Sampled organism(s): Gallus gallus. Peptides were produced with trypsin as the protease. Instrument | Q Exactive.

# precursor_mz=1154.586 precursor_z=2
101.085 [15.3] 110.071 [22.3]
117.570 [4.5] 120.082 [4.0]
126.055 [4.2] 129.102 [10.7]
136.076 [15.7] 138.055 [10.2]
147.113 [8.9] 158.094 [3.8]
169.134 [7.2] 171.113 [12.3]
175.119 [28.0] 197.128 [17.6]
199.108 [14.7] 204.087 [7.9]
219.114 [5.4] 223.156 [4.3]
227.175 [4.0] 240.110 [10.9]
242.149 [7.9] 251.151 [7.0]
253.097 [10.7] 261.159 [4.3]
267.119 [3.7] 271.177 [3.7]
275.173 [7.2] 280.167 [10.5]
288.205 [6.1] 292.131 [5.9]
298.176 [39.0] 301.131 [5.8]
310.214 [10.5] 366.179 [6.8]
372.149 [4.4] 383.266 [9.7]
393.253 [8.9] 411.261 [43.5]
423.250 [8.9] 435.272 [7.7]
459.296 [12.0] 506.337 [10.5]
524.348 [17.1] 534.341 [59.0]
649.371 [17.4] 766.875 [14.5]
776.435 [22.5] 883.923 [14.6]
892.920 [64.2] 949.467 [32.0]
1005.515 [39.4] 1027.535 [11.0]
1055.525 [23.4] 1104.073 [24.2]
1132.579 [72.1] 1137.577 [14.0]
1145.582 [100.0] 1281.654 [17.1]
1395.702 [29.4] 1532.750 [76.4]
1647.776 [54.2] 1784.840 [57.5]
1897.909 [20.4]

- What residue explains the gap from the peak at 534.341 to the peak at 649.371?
  Taking the difference yields 115.030, in agreement with aspartate (D), residue mass 115.027.

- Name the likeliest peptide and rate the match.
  {"TPVLLHDHNEFLNEDVFLR": "99%"}

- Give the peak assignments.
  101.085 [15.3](unknown) 110.071 [22.3](imm. H)
117.570 [4.5](unknown) 120.082 [4.0](imm. F)
126.055 [4.2](unknown) 129.102 [10.7](unknown)
136.076 [15.7](unknown) 138.055 [10.2](unknown)
147.113 [8.9](unknown) 158.094 [3.8](y1-NH3+)
169.134 [7.2](int(PV-CO)) 171.113 [12.3](a2+)
175.119 [28.0](y1+) 197.128 [17.6](int(PV))
199.108 [14.7](b2+) 204.087 [7.9](unknown)
219.114 [5.4](unknown) 223.156 [4.3](int(LH-CO))
227.175 [4.0](int(LL)) 240.110 [10.9](unknown)
242.149 [7.9](unknown) 251.151 [7.0](int(LH))
253.097 [10.7](unknown) 261.159 [4.3](int(FL))
267.119 [3.7](unknown) 271.177 [3.7](y2-NH3+)
275.173 [7.2](unknown) 280.167 [10.5](b3-H2O+)
288.205 [6.1](y2+) 292.131 [5.9](unknown)
298.176 [39.0](b3+) 301.131 [5.8](unknown)
310.214 [10.5](int(PVL)) 366.179 [6.8](int(LHD))
372.149 [4.4](unknown) 383.266 [9.7](a4+)
393.253 [8.9](b4-H2O+) 411.261 [43.5](b4+)
423.250 [8.9](unknown) 435.272 [7.7](y3+)
459.296 [12.0](unknown) 506.337 [10.5](b5-H2O+)
524.348 [17.1](b5+) 534.341 [59.0](y4+)
649.371 [17.4](y5+) 766.875 [14.5](y12++)
776.435 [22.5](b7+) 883.923 [14.6](y14-H2O++)
892.920 [64.2](y14++) 949.467 [32.0](y15++)
1005.515 [39.4](unknown) 1027.535 [11.0](b9+)
1055.525 [23.4](y17++) 1104.073 [24.2](y18++)
1132.579 [72.1](unknown) 1137.577 [14.0](unknown)
1145.582 [100.0](parent-H2O++) 1281.654 [17.1](y10+)
1395.702 [29.4](y11+) 1532.750 [76.4](y12+)
1647.776 [54.2](y13+) 1784.840 [57.5](y14+)
1897.909 [20.4](y15+)

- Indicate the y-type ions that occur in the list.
  y1, y2, y3, y4, y5, y10, y11, y12, y13, y14, y15, y17 and y18.

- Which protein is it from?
  N-acyl-aliphatic-L-amino acid amidohydrolase (ACY1, A0A8V1AGV2), residues 408 to 426.

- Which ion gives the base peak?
  m/z 1145.582 represents parent-H2O++, namely the whole peptide after loss of water.